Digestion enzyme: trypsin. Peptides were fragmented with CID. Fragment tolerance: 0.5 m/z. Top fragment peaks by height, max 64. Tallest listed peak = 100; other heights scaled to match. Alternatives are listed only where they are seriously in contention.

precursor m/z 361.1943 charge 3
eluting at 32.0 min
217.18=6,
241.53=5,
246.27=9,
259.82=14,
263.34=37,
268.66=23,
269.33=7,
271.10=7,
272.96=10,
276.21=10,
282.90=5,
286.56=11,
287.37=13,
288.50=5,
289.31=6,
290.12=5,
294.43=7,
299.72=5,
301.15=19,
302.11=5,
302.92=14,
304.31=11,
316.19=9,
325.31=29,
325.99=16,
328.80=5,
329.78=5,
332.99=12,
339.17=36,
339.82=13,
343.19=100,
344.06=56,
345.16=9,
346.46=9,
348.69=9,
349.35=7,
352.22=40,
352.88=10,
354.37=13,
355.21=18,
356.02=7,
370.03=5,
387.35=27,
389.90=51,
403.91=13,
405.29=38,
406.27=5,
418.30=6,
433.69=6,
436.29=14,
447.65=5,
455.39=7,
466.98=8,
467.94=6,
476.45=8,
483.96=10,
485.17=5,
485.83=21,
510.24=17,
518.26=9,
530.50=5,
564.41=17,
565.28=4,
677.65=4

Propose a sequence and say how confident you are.
FRPYLEEK
Conf.: 0.90
Other candidates: nothing close

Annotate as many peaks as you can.
y3 405.29 | y4 518.26 | y4(2+) 259.82 | y6(2+) 389.90 | b2 304.31 | b4 564.41 | b5(2+) 339.17 | b6(2+) 403.91 | y2 or a2 276.21 | y3 iso1 406.27 | b4 iso1 565.28

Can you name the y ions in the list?
y3, y4 and y6.

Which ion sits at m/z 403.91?
What appears at m/z 403.91 is b6(2+), namely the first 6 residues (FRPYLE), charge 2+.